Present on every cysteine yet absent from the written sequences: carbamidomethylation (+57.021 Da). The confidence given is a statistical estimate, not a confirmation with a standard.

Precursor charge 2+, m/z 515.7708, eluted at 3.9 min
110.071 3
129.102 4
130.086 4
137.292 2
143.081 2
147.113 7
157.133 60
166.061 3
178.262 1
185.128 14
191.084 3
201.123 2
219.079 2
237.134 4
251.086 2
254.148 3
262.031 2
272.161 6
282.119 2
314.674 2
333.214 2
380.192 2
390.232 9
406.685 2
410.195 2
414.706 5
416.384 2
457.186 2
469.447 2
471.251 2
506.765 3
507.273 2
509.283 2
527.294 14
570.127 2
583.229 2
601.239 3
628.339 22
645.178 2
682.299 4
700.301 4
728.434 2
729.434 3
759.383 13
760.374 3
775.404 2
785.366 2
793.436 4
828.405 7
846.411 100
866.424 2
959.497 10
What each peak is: y1+ +K (147.113), y3+ +SV (333.214), y4+ +G (390.232), y5+ +H (527.294), y6+ +T (628.339), y6++ (314.674), y7+ +M (759.383), y7++ (380.192), y8+ +S (846.411), y9+ +L (959.497), b2+ +AL (185.128), b3+ +S (272.161), b8+ (785.366), y1-H2O+ (129.102), y1-NH3+ (130.086), y5-H2O+ (509.283), y8-H2O+ (828.405), y8-H2O++ (414.706), y9-H2O++ (471.251), b3-H2O+ (254.148), b9-H2O+ (866.424), a2+ (157.133), p-H2O++ (506.765), internal SM-CO (191.084), internal LS (201.123), internal SM (219.079), internal HGS (282.119), internal SMTH (457.186), H immonium (110.071)
Candidates:
#1 ALSMTHGSVK: 99%
Chemical formula: C43H75N13O14S; Calculated mass: 1029.5277 Da; Precursor mass error: -0.6 ppm; Order not shown by the fragments: none

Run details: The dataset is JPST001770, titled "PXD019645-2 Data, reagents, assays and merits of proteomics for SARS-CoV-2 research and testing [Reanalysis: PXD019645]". Proteins were cut into peptides with trypsin. Instrument = Orbitrap Fusion Lumos.